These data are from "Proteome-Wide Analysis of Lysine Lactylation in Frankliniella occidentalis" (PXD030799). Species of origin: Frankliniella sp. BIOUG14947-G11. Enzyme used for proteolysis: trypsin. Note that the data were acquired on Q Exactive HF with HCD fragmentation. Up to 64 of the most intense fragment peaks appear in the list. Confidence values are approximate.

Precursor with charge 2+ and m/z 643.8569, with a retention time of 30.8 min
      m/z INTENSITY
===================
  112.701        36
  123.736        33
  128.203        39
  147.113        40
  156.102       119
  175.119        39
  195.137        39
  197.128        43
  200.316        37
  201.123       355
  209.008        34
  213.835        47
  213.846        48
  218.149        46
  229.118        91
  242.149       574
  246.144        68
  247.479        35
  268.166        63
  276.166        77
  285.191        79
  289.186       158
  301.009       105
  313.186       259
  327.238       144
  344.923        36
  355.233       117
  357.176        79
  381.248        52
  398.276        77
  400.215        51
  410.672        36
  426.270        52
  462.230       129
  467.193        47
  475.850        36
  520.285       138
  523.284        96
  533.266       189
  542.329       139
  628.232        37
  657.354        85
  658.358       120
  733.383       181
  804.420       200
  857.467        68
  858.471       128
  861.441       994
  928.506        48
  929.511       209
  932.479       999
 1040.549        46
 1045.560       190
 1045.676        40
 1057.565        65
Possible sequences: {"AGIIAGAK[Lactyl]AGETR": "90%"}
Modifications: lactylation on K8; Calculated monoisotopic mass: 1285.6990 Da; Precursor error: +0.2 ppm; Matched intensity: 60%; Cleavages seen: 9 of 12; Protein: Translation elongation factor 2 (LOC113213389, A0A6J1T4J1); Measured neutral mass: 1285.699 Da
Identified fragments: 175.119 [y1]; 242.149 [b3]; 276.166 [y2]; 313.186 [internal IAGA]; 327.238 [a4]; 355.233 [b4]; 398.276 [a5]; 400.215 [internal AGAK[Lactyl]]; 426.270 [b5]; 462.230 [y4]; 523.284 [y10^2]; 533.266 [y5]; 733.383 [y6]; 804.420 [y7]; 861.441 [y8]; 932.479 [y9]; 1045.560 [y10]